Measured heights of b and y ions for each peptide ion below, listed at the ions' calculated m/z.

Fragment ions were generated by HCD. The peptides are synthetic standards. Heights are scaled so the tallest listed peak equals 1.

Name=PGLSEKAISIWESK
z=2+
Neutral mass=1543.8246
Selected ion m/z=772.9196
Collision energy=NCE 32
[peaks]
(147.113;0.841) y1 | (155.081;0.712) b2 | (234.145;1.000) y2 | (268.166;0.384) b3 | (363.187;0.436) y3 |
(549.267;0.439) y4 | (612.335;0.344) b6 | (749.383;0.537) y6 | (796.456;0.291) b8 | (933.504;0.635) y8 |
(996.572;0.375) b10 | (1061.599;0.341) y9 | (1277.674;0.350) y11

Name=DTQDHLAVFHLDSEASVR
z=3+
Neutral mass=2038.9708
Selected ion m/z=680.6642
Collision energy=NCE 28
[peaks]
(175.119;0.218) y1 | (217.082;0.049) b2 | (432.257;0.147) y4 | (507.254;0.516) y9++ | (514.246;0.037) b9++ |
(561.299;0.073) y5 | (580.788;0.233) y10++ | (582.775;0.478) b10++ | (597.226;0.127) b5 | (630.323;0.169) y11++ |
(639.317;0.179) b11++ | (648.331;0.432) y6 | (665.841;0.303) y12++ | (696.831;0.248) b12++ | (710.310;0.178) b6 |
(722.383;0.189) y13++ | (763.358;1.000) y7 | (781.348;0.153) b7 | (790.913;0.247) y14++ | (840.387;0.047) b15++ |
(848.426;0.343) y15++ | (876.442;0.789) y8 | (880.416;0.326) b8 | (912.455;0.072) y16++ | (1013.501;0.131) y9 |
(1027.484;0.439) b9

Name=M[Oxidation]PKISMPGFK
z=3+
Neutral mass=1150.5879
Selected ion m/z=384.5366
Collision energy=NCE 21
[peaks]
(147.113;0.044) y1 | (224.631;0.527) y4++ | (245.095;0.008) b2 | (287.157;0.024) b5++ | (290.152;0.023) y5++ |
(294.181;0.036) y2 | (351.203;0.119) y3 | (352.677;0.065) b6++ | (373.190;0.027) b3 | (448.255;1.000) y4 |
(454.257;0.010) y8++ | (486.274;0.022) b4 | (502.784;0.074) y9++ | (573.307;0.155) b5 | (579.296;0.030) y5 |
(666.328;0.023) y6 | (704.347;0.101) b6 | (779.412;0.007) y7

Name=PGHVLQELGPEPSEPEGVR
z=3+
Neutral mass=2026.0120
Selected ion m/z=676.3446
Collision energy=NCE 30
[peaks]
(155.081;0.114) b2 | (175.119;0.109) y1 | (279.156;0.054) y5++ | (292.140;0.086) b3 | (316.679;0.037) b6++ |
(331.209;0.083) y3 | (381.201;0.093) b7++ | (391.209;0.146) b4 | (435.719;0.522) y8++ | (437.743;0.040) b8++ |
(466.253;0.048) b9++ | (504.293;0.134) b5 | (514.780;0.054) b10++ | (548.767;0.145) y10++ | (557.304;0.367) y5 |
(577.278;0.073) y11++ | (579.301;0.048) b11++ | (627.828;0.021) b12++ | (632.352;0.178) b6 | (686.347;0.096) y6 |
(761.394;0.214) b7 | (773.379;0.195) y7 | (868.447;0.031) y16++ | (870.432;1.000) y8 | (874.478;0.198) b8 |
(931.500;0.236) b9 | (999.474;0.061) y9 | (1096.527;0.098) y10 | (1153.548;0.120) y11 | (1157.595;0.111) b11

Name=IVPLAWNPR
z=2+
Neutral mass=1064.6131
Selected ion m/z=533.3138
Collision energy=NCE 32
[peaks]
(175.119;0.026) y1 | (213.160;0.136) b2 | (272.172;0.066) y2 | (310.213;0.009) b3 | (322.169;0.007) y5++ |
(378.711;0.007) y6++ | (386.215;0.074) y3 | (427.238;0.892) y7++ | (572.294;0.270) y4 | (643.331;1.000) y5 |
(756.415;0.401) y6 | (853.468;0.735) y7 | (952.536;0.006) y8

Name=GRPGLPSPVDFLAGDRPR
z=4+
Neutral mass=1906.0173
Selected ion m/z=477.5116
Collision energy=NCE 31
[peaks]
(175.119;0.069) y1 | (214.130;0.064) b2 | (214.640;0.044) y3++ | (241.148;0.023) b5++ | (272.172;0.056) y2 |
(289.674;0.231) b6++ | (333.190;0.084) b7++ | (336.183;0.040) y6++ | (368.204;0.095) b4 | (381.716;0.034) b8++ |
(392.725;0.078) y7++ | (414.891;0.337) y11+++ | (428.273;0.141) y3 | (466.259;0.508) y8++ | (476.253;0.039) y13+++ |
(481.288;0.668) b5 | (523.773;0.698) y9++ | (573.307;0.402) y10++ | (578.309;0.030) b17+++ | (600.321;0.025) y5 |
(621.833;1.000) y11++ | (665.349;0.455) y12++ | (665.373;0.455) b7 | (671.358;0.099) y6 | (713.875;0.102) y13++

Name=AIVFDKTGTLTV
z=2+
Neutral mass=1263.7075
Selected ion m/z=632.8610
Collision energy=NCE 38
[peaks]
(118.086;0.111) y1 | (185.128;1.000) b2 | (219.134;0.349) y2 | (284.197;0.196) b3 | (332.218;0.009) y3 |
(388.221;0.030) b7++ | (417.732;0.008) y8++ | (431.265;0.012) b4 | (491.266;0.006) y9++ | (546.292;0.017) b5 |
(674.387;0.011) b6 | (719.430;0.051) y7 | (775.435;0.017) b7 | (832.456;0.014) b8 | (834.457;0.089) y8 |
(933.504;0.019) b9 | (981.525;0.083) y9 | (1046.588;0.005) b10 | (1080.594;0.034) y10

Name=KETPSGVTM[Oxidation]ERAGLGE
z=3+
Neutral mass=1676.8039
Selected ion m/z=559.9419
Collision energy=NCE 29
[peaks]
(148.060;1.000) y1 | (205.082;0.297) y2 | (258.145;0.041) b2 | (359.193;0.060) b3 | (439.705;0.048) y8++ |
(490.229;0.079) y9++ | (543.277;0.196) b5 | (600.299;0.128) b6 | (680.830;0.135) b13++ | (699.367;0.129) b7 |
(731.368;0.539) y7 | (737.372;0.315) b14++ | (765.883;0.322) b15++ | (878.404;0.188) y8 | (979.451;0.072) y9